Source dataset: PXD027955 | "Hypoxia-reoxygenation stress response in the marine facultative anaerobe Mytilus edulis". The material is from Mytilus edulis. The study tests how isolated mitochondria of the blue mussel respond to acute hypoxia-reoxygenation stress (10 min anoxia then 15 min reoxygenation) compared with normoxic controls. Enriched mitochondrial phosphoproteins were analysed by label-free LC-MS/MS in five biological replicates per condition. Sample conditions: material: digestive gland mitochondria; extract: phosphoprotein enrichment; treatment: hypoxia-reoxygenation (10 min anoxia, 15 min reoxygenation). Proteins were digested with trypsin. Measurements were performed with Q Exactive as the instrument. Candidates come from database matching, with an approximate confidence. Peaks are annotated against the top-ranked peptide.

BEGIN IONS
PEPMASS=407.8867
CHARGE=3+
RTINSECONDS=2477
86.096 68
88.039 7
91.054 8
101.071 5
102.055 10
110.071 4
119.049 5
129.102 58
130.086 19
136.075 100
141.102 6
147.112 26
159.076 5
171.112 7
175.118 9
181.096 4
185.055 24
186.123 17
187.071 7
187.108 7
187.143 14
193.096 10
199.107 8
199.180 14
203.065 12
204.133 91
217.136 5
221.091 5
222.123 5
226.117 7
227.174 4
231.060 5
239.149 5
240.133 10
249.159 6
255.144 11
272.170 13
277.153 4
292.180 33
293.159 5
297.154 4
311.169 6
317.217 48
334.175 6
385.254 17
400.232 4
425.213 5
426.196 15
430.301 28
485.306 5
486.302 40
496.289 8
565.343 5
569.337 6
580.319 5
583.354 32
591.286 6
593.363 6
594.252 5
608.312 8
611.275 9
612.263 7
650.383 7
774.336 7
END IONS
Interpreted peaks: y1 +K 147.11, y2 +G 204.13, y3 +I 317.22, y4 +L 430.30, y5 +Y 593.36, y6 +G 650.38, y1-H2O 129.10, y1-NH3 130.09, y2-H2O 186.12, y2-NH3 187.11, b2-H2O 239.15, b2-NH3 240.13, b3-NH3 311.17, b4-H2O 425.21, b4-NH3 426.20, b6-H2O 611.28, b6-NH3 612.26, b7-H2O 774.34, a1 101.07, int. AD-CO 159.08, int. IG 171.11, int. AD 187.07, int. GY-CO 193.10, int. LI-CO 199.18, int. GY 221.09, int. LI 227.17, int. YL-CO 249.16, int. YL 277.15, int. GYL 334.18, imm. L/I 86.10, imm. D 88.04, imm. E 102.06, imm. Y 136.08
Peptide call: QKADEGYLIGK [99%]
Chemical formula: C54H88N14O18
Monoisotopic mass: 1220.6401 Da
Error: -1.5 ppm
Backbone bonds with an ion: 6 of 10
Observed mass: 1220.638 Da